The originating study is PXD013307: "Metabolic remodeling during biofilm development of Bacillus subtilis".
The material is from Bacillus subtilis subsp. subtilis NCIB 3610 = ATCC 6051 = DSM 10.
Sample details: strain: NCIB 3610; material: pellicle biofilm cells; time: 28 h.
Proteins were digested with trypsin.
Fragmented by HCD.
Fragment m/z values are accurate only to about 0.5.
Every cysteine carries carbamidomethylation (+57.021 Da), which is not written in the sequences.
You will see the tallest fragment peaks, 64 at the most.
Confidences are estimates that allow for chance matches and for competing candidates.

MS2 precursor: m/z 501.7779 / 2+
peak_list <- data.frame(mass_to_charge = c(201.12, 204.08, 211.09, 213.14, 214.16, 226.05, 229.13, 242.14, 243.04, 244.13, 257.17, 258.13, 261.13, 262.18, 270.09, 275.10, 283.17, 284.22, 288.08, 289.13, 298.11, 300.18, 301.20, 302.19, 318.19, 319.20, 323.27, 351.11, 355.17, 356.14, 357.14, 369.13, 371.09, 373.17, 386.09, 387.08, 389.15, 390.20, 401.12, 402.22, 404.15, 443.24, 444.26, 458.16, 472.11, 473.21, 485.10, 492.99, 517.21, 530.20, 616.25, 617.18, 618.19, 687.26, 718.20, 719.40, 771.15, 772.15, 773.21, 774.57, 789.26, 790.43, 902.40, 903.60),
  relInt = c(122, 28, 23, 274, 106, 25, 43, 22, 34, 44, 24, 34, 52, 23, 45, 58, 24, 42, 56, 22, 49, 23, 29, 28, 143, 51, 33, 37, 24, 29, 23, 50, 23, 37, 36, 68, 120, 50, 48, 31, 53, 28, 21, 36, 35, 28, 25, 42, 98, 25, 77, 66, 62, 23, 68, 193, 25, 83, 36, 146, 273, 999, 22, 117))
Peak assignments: [(201.12, "a2"), (204.08, "y2"), (211.09, "b2-18"), (229.13, "b2"), (258.13, "y3-17"), (275.10, "y3"), (288.08, "a3"), (298.11, "b3-18"), (369.13, "b4-18"), (404.15, "y4"), (458.16, "a5"), (517.21, "y5"), (616.25, "y6"), (687.26, "y7")]
Proposed sequence: EVSAVIEAGK
Chance of being right: 99%
Elemental formula: C43H75N11O16
Monoisotopic mass: 1001.5393 Da
Bond coverage: 7 of 9
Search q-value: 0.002
Protein's organism: Bacillus subtilis
Observed mass: 1001.541 Da